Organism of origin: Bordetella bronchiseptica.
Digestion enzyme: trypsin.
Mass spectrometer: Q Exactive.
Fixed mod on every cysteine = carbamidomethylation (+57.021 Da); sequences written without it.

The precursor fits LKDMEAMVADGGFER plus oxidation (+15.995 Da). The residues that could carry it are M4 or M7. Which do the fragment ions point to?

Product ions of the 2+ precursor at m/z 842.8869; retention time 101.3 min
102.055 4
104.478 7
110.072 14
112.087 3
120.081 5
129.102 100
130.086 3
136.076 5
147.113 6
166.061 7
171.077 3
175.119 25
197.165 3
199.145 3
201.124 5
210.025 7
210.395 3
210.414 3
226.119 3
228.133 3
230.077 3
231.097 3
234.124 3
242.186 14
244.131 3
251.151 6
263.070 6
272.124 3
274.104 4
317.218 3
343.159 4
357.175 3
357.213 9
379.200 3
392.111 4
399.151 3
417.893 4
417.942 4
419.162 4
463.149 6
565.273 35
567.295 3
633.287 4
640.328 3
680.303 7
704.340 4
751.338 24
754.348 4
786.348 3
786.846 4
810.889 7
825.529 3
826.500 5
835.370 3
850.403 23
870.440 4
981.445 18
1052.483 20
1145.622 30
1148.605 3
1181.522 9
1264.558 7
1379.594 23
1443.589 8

There is a fit between y9+ at 981.445, y10+ at 1052.483 and y11+ at 1181.522 and M4, and none between y9+ at 981.445, y10+ at 1052.483 and y11+ at 1181.522 and M7. The site is M4: LKDM[Oxidation]EAMVADGGFER.

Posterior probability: 99%
Assigned peaks: 102.055 immonium E; 112.087 immonium R-NH3; 120.081 immonium F; 175.119 y1+; 230.077 internal-DGG; 242.186 b2+; 343.159 internal-VADG; 357.213 b3+; 392.111 internal-DM[Oxidation]E; 463.149 internal-DM[Oxidation]EA; 565.273 y5+; 633.287 b5+; 640.328 b6-CH4SO+; 680.303 y6+; 751.338 y7+; 754.348 y14-CH4SO++; 786.348 y14++; 786.846 y14++ 13C; 810.889 parent-CH4SO++; 835.370 b7+; 850.403 y8+; 870.440 b8-CH4SO+; 981.445 y9+; 1052.483 y10+; 1181.522 y11+; 1264.558 y12-CH4SO+; 1379.594 y13-CH4SO+; 1443.589 y13+